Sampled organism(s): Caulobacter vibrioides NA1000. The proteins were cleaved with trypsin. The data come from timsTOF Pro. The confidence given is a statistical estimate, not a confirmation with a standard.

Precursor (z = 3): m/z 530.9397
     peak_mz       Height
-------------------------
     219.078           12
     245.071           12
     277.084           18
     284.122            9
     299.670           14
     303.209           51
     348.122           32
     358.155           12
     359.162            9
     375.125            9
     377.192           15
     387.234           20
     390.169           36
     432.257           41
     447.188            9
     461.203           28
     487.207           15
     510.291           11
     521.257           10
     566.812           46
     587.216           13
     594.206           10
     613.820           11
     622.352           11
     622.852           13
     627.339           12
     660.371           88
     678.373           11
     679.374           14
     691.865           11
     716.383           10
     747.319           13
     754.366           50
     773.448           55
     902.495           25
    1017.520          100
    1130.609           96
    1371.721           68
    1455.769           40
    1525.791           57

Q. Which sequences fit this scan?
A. AM(+15.99)EIIDELEVEKR (99%)

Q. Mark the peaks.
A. 303.209: y2; 432.257: y3; 660.371: y5; 773.448: y6; 387.234: y6++; 902.495: y7; 1017.520: y8; 1130.609: y9; 622.352: y10++; 219.078: b2; 348.122: b3; 461.203: b4; 1455.769: y12-CH4SO; 284.122: b3-CH4SO; 510.291: b5-CH4SO; 754.366: b7-CH4SO; 277.084: internal-M(+15.99)E; 390.169: internal-M(+15.99)EI; 487.207: internal-DELE; 622.852: y10++ iso1

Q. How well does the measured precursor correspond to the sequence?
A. Since the calculated m/z is 530.9396, the error works out to +0.1 ppm.

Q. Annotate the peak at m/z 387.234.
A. m/z 387.234 corresponds to y6++, i.e. the last 6 residues (LEVEKR), charge 2+.

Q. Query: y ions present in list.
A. y2, y3, y5, y6, y7, y8, y9 and y10.

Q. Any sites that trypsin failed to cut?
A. After K12; 1 in total.